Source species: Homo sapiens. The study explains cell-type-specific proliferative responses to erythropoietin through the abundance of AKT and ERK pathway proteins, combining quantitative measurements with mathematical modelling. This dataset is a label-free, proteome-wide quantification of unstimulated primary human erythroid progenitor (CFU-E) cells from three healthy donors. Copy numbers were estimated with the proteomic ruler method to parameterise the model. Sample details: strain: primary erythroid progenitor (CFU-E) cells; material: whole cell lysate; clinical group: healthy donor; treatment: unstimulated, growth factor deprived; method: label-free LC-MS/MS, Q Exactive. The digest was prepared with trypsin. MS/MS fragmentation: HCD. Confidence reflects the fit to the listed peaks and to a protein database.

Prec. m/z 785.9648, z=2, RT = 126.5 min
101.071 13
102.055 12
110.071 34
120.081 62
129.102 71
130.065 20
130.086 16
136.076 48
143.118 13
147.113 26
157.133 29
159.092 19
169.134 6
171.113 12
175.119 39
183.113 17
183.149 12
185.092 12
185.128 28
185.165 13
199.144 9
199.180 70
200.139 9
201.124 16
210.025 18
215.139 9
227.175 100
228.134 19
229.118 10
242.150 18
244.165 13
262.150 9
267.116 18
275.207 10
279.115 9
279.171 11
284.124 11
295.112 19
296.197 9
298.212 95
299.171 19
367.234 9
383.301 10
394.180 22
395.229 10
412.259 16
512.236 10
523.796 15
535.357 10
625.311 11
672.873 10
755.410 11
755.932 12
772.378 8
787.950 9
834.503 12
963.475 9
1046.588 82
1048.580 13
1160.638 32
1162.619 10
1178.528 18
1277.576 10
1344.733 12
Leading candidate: LLALNPDAVELFKK 0.99
Modifications: none
Theoretical neutral mass: 1569.9130 Da
Cleavages seen: 8 of 13
From protein: Ubiquitin-associated domain-containing protein 1 (UBAC1, Q9BSL1)
Taxon: Homo sapiens
Residues the ladder does not order: P6-D7, A8-E10, L11-F12
Ion assignments: {"147.11": "y1", "275.21": "y2", "535.36": "y4", "834.50": "y7", "1046.59": "y9", "523.80": "y9 2+", "1160.64": "y10", "672.87": "y12 2+", "227.18": "b2", "298.21": "b3", "129.10": "y1-H2O", "130.09": "y1-NH3", "199.18": "a2", "143.12": "int(AV-CO)", "157.13": "int(LA-CO)", "171.11": "int(AV)", "185.13": "int(LA)", "200.14": "int(LN-CO)", "201.12": "int(VE-CO)", "228.13": "int(LN)", "229.12": "int(VE)", "284.12": "int(PDA)", "299.17": "int(ALN)", "512.24": "int(PDAVE)", "102.06": "Imm-E", "120.08": "Imm-F"}